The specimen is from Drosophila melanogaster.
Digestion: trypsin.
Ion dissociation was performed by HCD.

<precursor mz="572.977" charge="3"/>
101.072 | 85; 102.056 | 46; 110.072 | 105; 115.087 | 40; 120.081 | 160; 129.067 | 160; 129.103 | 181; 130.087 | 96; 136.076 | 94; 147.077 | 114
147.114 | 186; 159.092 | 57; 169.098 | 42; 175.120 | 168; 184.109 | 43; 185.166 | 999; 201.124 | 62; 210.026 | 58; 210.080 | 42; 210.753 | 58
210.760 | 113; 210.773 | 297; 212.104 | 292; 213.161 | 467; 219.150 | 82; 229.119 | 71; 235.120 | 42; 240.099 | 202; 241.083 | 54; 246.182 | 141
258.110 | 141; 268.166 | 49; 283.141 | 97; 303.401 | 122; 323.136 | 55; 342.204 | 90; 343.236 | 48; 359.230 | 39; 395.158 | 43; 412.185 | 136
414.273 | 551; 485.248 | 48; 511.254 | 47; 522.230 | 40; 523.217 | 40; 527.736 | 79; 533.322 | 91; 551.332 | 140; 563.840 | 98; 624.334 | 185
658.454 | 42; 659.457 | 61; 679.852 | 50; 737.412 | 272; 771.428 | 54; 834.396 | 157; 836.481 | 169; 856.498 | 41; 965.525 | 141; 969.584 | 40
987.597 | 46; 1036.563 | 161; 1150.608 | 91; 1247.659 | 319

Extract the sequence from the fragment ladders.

The precursor's neutral mass is 1715.909 Da, given m/z 572.977 and charge 3+.

y ladder as read from the C-terminus, with water plus a proton (19.018) as the base:
y1 147.114: +128.096 = K
y2 246.182: +99.068 = V
y4 414.273: +168.091 = a gap that may be A + P (this step gives no order)
y5 551.332: +137.059 = H
y6 737.412: +186.080 = W
y7 836.481: +99.069 = V
y8 965.525: +129.044 = E
y9 1036.563: +71.038 = A
y10 1150.608: +114.045 = N
y11 1247.659: +97.051 = P
What is left from the last y ion to MH+: 469.26 = a gap, not read here

In the b series, reading runs from the N-terminus and begins at a proton (1.007):
b2 213.161: +212.154 = a gap that may be L/I + V (this step gives no order)
b3 342.204: +129.043 = E

From b 342.204, y 1247.659 and the neutral mass: 128.06 = Q

The steps fix (212.154 Da)EQPNAEVWH(168.091 Da)VK, where a mass stands for residues that they leave open.

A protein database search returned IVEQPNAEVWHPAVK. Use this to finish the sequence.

- IV: calculated 212.152, observed 212.154
- PA: calculated 168.090, observed 168.091
Calculated mass 1715.900 Da; observed 1715.909 Da.

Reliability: almost certain
Assignments:
ion	m/z
Q immonium	101.072
E immonium	102.056
H immonium	110.072
y1-H2O	129.103
y1-NH3	130.087
y1	147.114
W immonium	159.092
internal-PA	169.098
internal-PN-CO	184.109
a2	185.166
internal-VE-CO	201.124
internal-PN	212.104
b2	213.161
internal-VE	229.119
internal-HP	235.120
internal-EQ-H2O	240.099
y2	246.182
internal-EQ	258.110
internal-PAV	268.166
internal-PNA	283.141
b3	342.204
internal-PNAE	412.185
y4	414.273
internal-PNAEV	511.254
y5	551.332
y11++	624.334
y12-NH3++	679.852
y6	737.412
y7	836.481
y8	965.525
y9	1036.563
y10	1150.608
y11	1247.659